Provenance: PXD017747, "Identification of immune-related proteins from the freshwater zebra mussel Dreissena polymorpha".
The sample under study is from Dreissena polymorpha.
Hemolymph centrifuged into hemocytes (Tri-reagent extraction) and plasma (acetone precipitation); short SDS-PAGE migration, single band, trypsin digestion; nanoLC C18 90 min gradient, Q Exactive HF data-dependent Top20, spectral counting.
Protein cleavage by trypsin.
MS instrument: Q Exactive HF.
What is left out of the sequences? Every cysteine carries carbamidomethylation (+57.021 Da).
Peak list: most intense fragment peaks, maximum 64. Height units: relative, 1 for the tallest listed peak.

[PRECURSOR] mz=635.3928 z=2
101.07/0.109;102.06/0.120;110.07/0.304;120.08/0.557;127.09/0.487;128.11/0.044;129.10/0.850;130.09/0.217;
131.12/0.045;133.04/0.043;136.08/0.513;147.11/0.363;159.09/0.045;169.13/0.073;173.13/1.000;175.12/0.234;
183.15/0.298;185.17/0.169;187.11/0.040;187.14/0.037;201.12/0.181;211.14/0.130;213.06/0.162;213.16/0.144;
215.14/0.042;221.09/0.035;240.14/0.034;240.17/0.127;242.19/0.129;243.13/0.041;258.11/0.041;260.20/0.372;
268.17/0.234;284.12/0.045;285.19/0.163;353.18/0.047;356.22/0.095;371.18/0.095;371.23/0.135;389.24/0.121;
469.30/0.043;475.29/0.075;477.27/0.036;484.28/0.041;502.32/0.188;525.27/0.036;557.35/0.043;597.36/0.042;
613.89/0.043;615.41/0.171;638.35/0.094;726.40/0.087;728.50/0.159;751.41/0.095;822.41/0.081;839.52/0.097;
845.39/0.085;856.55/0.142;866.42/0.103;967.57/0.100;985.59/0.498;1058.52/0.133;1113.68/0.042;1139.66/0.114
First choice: IK[Carbamyl]EQLLLEIK
Estimated probability: 0.60
Could also be: [Carbamyl]-IKEQLLLEIK (confidence 0.30)
The site of the modification is ambiguous.
Protein's organism: Dreissena polymorpha
What each peak is (first sequence):
Q immonium: 101.07
E immonium: 102.06
y1-H2O: 129.10
y1-NH3: 130.09
y1: 147.11
y2-H2O: 242.19
y2: 260.20
b2-NH3: 268.17
b2: 285.19
internal LLE: 356.22
y3-H2O: 371.23
y3: 389.24
internal LLLE: 469.30
internal EQLL: 484.28
y4: 502.32
b4-NH3: 525.27
y5: 615.41
b5-NH3: 638.35
y6: 728.50
y7-NH3: 839.52
y7: 856.55
y8-H2O: 967.57
y8: 985.59
y9-NH3: 1139.66